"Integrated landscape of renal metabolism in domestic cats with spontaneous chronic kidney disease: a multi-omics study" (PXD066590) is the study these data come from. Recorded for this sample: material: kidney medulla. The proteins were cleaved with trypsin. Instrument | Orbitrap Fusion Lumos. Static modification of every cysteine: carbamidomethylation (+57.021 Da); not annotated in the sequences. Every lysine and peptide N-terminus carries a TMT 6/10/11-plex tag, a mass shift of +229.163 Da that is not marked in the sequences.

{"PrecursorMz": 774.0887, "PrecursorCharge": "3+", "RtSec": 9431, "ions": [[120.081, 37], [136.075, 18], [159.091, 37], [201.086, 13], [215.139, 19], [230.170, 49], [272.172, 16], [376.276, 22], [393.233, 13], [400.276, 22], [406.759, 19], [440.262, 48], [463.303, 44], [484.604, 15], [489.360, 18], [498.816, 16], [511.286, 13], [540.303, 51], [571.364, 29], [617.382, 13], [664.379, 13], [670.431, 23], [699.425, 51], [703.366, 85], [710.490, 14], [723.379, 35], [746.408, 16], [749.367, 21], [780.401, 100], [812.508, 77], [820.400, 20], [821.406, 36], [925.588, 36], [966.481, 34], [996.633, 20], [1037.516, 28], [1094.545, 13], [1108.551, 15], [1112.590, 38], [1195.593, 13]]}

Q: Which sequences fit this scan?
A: LLDQLLAESAAWGPGEPAPR, probability 0.99

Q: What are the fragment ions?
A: imm. W 159.09, int. AE 201.09, whole tag 230.17, y2 272.17, y4 440.26, b3 571.36, b4 699.43, y7 723.38, y8 780.40, b5 812.51, b6 925.59, y9 966.48, b7 996.63, y10 1037.52, y11 1108.55, y12 1195.59

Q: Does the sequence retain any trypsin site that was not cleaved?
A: None were missed.

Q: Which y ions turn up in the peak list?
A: y2, y4, y7, y8, y9, y10, y11 and y12.

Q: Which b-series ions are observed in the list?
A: b3, b4, b5, b6 and b7.

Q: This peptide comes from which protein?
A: Cystin 1 (CYS1, A0ABI7VQG7), residues 80 to 99.